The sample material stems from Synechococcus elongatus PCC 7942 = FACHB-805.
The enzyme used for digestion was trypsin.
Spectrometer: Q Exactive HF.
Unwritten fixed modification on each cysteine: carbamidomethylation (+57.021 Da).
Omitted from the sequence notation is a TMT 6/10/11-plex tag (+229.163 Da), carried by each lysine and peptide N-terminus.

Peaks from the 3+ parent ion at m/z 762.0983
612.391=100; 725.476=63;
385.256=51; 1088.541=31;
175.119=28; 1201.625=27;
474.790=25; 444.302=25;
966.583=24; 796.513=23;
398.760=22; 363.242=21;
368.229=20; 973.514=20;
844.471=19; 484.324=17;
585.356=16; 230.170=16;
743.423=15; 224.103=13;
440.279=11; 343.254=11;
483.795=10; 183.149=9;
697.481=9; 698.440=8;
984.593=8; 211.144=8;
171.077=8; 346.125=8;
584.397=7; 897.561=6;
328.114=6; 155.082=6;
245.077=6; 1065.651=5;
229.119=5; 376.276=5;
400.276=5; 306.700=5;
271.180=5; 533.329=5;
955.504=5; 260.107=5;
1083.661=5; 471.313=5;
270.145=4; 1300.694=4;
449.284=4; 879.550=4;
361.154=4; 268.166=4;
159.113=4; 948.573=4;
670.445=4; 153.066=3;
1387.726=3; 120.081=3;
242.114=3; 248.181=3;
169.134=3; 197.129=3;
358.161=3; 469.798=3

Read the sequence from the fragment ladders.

Precursor (3+) at m/z 762.0983: neutral mass 2283.273 Da.

y series, C-terminal end first, starting from the mass of water plus a proton (19.018):
y1 175.119: +156.101 = R
y3 385.256: +210.137 = maybe L/I + P; order not shown
y4 484.324: +99.068 = V
y6 743.423: +259.099 = maybe C(+57.02) + V, or M + Q; order not shown
y7 844.471: +101.048 = T
y8 973.514: +129.043 = E
y9 1088.541: +115.027 = D
y10 1201.625: +113.084 = L/I
y11 1300.694: +99.069 = V
y12 1387.726: +87.032 = S
Delta mass, final y ion to intact peptide (MH+): 896.55 = a gap of unknown composition

b series (read from the N-terminus; start 1.007, a proton):
b1 343.254: +342.247 = L/I with the terminal +229.16
b2 444.302: +101.048 = T
b4 612.391: +168.089 = maybe A + P; order not shown
b5 725.476: +113.085 = L/I
b6 796.513: +71.037 = A
b7 897.561: +101.048 = T
b8 984.593: +87.032 = S
b9 1083.661: +99.068 = V

Result: LT<gap 168.089>LATSVLDET<gap 259.099>V<gap 210.137>R, incomplete where a mass is shown. I and L are not distinguished.

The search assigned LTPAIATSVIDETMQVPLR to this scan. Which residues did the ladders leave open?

- PA: calculated 168.090, observed 168.089
- MQ: calculated 259.099, observed 259.099
- PL: calculated 210.137, observed 210.137
Total: 2283.271 Da calculated, 2283.273 Da from the precursor.

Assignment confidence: good
Also possible: LTPAIATSVIDETQMVPLR, speculative
Assignments (first sequence): 169.134 is internal VP-CO, 175.119 is y(1), 183.149 is internal PL-CO, 197.129 is internal VP, 211.144 is internal PL, 229.119 is internal ID, 230.170 is whole tag, 245.077 is internal DE, 260.107 is internal MQ, 270.145 is internal TPA, 271.180 is y(2)-NH3, 328.114 is internal DET-H2O, 343.254 is b(1), 346.125 is internal DET, 358.161 is internal IDE, 361.154 is internal TMQ, 368.229 is y(3)-NH3, 385.256 is y(3), 444.302 is b(2), 484.324 is y(4), 584.397 is a(4), 612.391 is b(4), 697.481 is a(5), 725.476 is b(5), 743.423 is y(6), 796.513 is b(6), 844.471 is y(7), 879.550 is b(7)-H2O, 897.561 is b(7), 955.504 is y(8)-H2O, 966.583 is b(8)-H2O, 973.514 is y(8), 984.593 is b(8), 1065.651 is b(9)-H2O, 1083.661 is b(9), 1088.541 is y(9), 1201.625 is y(10), 1300.694 is y(11), 1387.726 is y(12)